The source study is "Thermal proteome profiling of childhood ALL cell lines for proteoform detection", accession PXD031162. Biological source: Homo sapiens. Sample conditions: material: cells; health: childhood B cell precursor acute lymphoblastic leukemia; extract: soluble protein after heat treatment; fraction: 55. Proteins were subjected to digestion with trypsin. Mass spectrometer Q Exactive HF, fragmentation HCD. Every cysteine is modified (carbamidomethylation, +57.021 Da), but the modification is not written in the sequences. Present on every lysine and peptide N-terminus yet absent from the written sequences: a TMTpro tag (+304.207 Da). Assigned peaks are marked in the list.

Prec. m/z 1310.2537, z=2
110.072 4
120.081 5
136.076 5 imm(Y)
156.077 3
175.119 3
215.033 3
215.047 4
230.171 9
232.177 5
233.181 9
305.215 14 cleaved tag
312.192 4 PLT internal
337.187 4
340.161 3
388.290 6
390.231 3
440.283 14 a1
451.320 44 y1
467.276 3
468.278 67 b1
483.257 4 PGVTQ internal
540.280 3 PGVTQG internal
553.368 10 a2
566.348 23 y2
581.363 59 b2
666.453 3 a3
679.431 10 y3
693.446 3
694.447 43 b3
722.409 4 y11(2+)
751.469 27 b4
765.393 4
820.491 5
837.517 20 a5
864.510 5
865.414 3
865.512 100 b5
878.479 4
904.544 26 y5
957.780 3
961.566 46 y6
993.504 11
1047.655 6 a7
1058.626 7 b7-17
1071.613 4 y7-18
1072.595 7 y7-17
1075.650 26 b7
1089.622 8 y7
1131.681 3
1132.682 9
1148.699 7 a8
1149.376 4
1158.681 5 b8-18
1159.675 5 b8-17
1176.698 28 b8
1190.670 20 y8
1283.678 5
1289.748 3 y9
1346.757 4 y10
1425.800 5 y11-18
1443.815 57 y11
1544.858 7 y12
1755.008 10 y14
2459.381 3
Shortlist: {"YILGNPLTPGVTQGPQIDK": "99%"}
Modified residues: only the fixed ones; Error: -0.0 ppm; Backbone bonds with an ion: 16 of 18; From protein: Aldehyde dehydrogenase 1A1 (ALDH1A1, P00352); Residues: 330-348; Species: Homo sapiens; Observed mass: 2618.493 Da